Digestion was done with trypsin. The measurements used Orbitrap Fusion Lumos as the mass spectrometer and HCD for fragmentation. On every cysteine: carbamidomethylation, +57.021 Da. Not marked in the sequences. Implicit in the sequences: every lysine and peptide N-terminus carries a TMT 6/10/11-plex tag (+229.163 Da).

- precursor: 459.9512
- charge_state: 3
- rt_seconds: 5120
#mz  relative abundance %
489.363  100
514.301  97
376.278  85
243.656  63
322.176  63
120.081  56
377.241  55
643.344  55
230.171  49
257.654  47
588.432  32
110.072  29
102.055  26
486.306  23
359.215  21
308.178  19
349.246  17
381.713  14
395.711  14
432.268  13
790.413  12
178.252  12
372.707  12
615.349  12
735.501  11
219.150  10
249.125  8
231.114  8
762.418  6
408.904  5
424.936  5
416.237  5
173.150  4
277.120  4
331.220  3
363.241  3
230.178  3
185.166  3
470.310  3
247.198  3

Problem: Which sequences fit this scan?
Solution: FHEFVIK
Estimated confidence: 0.99
Alternatives: none

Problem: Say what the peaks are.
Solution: 489.36: y2; 514.30: b2; 376.28: y1; 322.18: b3²⁺; 120.08: Imm-F; 377.24: b1; 643.34: b3; 230.17: cleaved tag; 257.65: b2²⁺; 588.43: y3; 110.07: Imm-H; 102.06: Imm-E; 486.31: a2; 349.25: a1; 395.71: b4²⁺; 790.41: b4; 615.35: a3; 735.50: y4; 249.13: internal EF-CO; 762.42: a4; 277.12: internal EF

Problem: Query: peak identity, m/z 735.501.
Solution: What appears at m/z 735.501 is y4, namely the last 4 residues (FVIK), charge 1+.

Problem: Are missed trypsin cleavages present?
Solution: Missed cleavages: none.

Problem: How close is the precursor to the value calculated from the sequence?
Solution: A theoretical m/z of 459.9480 puts the error at +6.9 ppm.